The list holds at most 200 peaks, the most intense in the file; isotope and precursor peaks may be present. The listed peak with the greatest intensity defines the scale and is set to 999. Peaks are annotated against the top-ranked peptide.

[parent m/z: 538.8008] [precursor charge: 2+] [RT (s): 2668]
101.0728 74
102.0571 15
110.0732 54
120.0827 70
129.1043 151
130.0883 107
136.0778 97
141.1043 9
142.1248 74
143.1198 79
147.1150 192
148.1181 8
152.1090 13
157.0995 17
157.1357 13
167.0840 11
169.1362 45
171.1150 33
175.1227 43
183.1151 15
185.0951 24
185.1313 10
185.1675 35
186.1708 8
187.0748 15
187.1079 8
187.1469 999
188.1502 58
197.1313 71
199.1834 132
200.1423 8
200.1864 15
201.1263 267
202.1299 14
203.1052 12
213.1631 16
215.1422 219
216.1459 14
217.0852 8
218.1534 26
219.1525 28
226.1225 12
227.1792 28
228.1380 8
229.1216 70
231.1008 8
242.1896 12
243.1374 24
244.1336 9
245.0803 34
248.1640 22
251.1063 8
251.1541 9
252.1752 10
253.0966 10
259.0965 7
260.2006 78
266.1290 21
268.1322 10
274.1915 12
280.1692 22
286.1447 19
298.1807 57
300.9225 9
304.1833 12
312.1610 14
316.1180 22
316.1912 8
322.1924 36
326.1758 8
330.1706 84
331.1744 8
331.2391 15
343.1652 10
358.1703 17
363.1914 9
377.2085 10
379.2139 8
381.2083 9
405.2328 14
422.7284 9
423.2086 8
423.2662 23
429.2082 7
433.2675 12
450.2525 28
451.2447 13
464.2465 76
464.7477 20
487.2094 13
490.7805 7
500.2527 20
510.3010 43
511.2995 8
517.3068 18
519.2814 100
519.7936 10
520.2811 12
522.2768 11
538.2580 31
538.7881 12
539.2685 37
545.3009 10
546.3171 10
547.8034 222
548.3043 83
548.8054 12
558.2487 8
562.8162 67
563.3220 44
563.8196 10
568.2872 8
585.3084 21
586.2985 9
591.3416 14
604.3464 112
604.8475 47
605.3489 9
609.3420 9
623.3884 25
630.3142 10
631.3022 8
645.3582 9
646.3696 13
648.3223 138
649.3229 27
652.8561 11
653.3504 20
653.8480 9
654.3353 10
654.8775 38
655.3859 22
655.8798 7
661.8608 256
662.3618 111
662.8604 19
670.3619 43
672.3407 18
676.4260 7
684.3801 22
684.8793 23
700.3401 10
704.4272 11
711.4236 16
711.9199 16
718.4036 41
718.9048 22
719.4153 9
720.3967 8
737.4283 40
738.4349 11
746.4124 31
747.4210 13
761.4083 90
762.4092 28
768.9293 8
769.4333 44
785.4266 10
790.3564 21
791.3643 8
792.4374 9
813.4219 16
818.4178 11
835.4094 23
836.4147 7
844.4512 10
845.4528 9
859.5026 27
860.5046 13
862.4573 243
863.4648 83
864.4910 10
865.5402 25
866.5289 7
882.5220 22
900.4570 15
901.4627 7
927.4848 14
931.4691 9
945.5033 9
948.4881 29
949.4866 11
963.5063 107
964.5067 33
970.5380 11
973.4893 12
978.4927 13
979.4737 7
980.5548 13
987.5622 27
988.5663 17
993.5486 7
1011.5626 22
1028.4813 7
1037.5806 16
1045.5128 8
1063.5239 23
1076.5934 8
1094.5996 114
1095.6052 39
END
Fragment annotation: y1 175.1227, y2 274.1915, y3 405.2328, y4 519.2814, y5 648.3223, y6 761.4083, y6^2 381.2083, y7 862.4573, y8 963.5063, b2 215.1422, b3 316.1912, y5-H2O 630.3142, y5-NH3 631.3022, y7-H2O 844.4512, y7-H2O^2 422.7284, y8-H2O 945.5033, b2-H2O 197.1313, b3-H2O 298.1807, a2 187.1469, precursor 1076.5934, Imm-E 102.0571, a2 13C 188.1502, b2 13C 216.1459, y4 13C 520.2811, y5 13C 649.3229, y6 13C 762.4092, y7-H2O 13C 845.4528, y7 13C 863.4648, y8 13C 964.5067
Best hit: ITTLENMVR
Confidence: confident
Modifications: none; Molecular formula: C45H81N13O15S; Error: +16.2 ppm; Matched intensity: 33%; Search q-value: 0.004; Observed mass: 1075.587 Da

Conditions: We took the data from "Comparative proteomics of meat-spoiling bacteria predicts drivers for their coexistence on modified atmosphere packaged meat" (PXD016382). Sample conditions: material: bacterial cells; medium: meat simulation medium; time: exponential growth phase. Digestion enzyme: trypsin. Recorded with HCD fragmentation (instrument: Q Exactive HF-X).